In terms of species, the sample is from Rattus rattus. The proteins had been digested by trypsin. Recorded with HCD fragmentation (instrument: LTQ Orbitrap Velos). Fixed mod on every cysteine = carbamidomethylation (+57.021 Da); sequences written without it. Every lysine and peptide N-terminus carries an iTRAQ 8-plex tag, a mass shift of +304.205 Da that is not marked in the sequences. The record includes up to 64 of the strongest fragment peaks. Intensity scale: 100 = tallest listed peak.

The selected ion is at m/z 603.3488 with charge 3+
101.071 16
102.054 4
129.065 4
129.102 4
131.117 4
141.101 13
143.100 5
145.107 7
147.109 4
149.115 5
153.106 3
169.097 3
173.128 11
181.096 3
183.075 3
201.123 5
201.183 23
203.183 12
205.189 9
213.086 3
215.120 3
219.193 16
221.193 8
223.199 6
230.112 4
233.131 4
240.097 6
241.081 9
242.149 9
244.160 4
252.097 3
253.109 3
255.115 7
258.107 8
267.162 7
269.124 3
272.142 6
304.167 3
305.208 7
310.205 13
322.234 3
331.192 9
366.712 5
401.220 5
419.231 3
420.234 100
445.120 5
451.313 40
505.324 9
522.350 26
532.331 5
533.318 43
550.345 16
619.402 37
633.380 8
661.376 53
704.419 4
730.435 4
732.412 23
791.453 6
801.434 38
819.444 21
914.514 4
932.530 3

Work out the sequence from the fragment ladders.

For the precursor at m/z 603.3488 in charge state 3+, the neutral mass is 1807.025 Da.

y series, read from the C-terminus, beginning at water plus a proton (19.018):
y1 451.313: +432.295 = K(+304.21)
y2 522.350: +71.037 = A
y3 619.402: +97.052 = P
From the last y ion to the whole peptide (MH+): 1188.63 = unidentified residues

Start at 1.007 (a proton) and follow the b series from the N-terminus:
b1 420.234: +419.227 = D with the terminal +304.21
b2 533.318: +113.084 = L/I
b3 661.376: +128.058 = Q
b4 732.412: +71.036 = A
b5 819.444: +87.032 = S
b6 932.530: +113.086 = L/I

Given the precursor mass, the b ion at 932.530 and the y ion at 619.402 break bonds that are 257.11 apart: a gap that could be A + W, or E + Q

Result: DLQASL[257.11]PAK, incomplete where a mass is shown. Leu and Ile weigh the same, so both are written L.

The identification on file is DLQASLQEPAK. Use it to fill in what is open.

- QE: calculated 257.101, observed 257.11
The whole peptide comes to 1807.030 Da, against 1807.025 measured.

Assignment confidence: 99%
Assigned peaks:
* 101.07 = Imm-Q
* 102.05 = Imm-E
* 141.10 = int PA-CO
* 169.10 = int PA
* 173.13 = int SL-CO
* 201.12 = int SL
* 230.11 = int QE-CO
* 240.10 = int QE-H2O
* 242.15 = int LQ
* 258.11 = int QE
* 305.21 = whole tag
* 310.21 = y3²⁺
* 420.23 = b1
* 451.31 = y1
* 505.32 = a2
* 522.35 = y2
* 533.32 = b2
* 619.40 = y3
* 633.38 = a3
* 661.38 = b3
* 704.42 = a4
* 730.44 = y4-H2O
* 732.41 = b4
* 791.45 = a5
* 801.43 = b5-H2O
* 819.44 = b5
* 914.51 = b6-H2O
* 932.53 = b6